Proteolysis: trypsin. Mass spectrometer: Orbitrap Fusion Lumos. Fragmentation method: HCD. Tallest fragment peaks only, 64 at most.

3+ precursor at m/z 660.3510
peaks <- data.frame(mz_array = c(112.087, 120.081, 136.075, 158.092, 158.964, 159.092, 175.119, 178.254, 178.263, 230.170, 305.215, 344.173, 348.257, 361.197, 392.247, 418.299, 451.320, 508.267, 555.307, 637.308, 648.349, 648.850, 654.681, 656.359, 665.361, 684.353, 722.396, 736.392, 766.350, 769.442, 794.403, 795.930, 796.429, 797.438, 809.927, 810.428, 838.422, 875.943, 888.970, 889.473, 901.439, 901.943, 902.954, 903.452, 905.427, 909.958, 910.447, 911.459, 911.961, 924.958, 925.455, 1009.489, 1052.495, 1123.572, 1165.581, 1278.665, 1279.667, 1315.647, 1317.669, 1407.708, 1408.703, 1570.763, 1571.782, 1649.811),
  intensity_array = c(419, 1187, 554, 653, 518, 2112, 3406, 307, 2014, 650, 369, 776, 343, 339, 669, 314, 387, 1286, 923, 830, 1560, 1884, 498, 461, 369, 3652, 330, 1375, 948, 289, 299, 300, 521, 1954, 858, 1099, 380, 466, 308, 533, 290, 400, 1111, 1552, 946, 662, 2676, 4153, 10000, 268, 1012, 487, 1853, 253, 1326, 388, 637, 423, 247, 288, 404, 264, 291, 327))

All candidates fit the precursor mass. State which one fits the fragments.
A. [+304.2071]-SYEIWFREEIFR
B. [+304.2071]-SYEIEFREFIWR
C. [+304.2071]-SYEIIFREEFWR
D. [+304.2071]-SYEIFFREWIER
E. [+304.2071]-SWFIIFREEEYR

Result: C, [+304.2071]-SYEIIFREEFWR.

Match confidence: 99%
Ions assigned:
175.119,y1
361.197,y2
508.267,y3
637.308,y4
766.350,y5
648.349,y9²⁺
794.403,y11²⁺
392.247,b1
555.307,b2
684.353,b3
797.438,b4
736.392,b9²⁺
809.927,b10²⁺
158.092,y1-NH3
344.173,y2-NH3
905.427,y6-NH3
1052.495,y7-NH3
1165.581,y8-NH3
1278.665,y9-NH3
1407.708,y10-NH3
1570.763,y11-NH3
656.359,a3
769.442,a4
654.681,prec-NH3³⁺
112.087,imm(R-NH3)
120.081,imm(F)
136.075,imm(Y)
159.092,imm(W)
305.215,cleaved tag
648.850,y9²⁺ isotope
810.428,b10²⁺ isotope
1408.703,y10-NH3 isotope